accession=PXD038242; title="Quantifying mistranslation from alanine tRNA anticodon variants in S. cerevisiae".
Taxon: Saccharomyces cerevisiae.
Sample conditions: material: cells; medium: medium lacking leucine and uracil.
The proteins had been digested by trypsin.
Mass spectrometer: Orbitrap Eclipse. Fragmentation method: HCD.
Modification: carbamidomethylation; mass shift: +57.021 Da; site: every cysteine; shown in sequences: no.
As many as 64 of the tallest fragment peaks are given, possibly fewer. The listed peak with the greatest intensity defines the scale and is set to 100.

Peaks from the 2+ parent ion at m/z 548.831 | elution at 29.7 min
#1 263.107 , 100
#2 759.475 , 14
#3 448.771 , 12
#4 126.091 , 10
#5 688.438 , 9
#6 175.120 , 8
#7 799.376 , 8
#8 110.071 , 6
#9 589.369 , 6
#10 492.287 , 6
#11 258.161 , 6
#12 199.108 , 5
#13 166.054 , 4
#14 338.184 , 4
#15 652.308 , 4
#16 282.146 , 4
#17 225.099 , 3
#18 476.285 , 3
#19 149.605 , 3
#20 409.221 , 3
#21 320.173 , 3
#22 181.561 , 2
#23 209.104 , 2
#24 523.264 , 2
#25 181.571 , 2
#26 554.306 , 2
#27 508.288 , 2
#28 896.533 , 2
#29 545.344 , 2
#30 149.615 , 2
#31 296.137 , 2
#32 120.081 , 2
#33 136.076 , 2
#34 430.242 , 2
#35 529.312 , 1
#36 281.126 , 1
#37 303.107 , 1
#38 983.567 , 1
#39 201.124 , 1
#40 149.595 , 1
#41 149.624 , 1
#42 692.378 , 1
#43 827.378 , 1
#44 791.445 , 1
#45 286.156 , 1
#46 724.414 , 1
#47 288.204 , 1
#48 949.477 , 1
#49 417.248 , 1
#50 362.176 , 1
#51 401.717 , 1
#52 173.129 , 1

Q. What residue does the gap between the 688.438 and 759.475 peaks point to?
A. A difference of 71.037 is observed; it matches alanine (A), residue mass 71.037.

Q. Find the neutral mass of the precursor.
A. 1095.647 Da. Working: subtract the proton mass 1.00728 from the m/z, then multiply by 2.

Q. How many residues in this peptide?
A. 10 residues in total.

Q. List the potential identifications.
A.
#1 ISHAVLSTIR [high, 99%]

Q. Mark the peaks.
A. immonium H 110.071, a2 173.129, y1 175.120, b2 201.124, y2 288.204, internal SHA 296.137, b3-H2O 320.173, b3 338.184, b4 409.221, y8^2+ 448.771, y4 476.285, y9^2+ 492.287, b5 508.288, y5 589.369, y6 688.438, y7 759.475, b8-H2O 791.445, y8 896.533, y9 983.567

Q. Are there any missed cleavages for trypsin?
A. None present.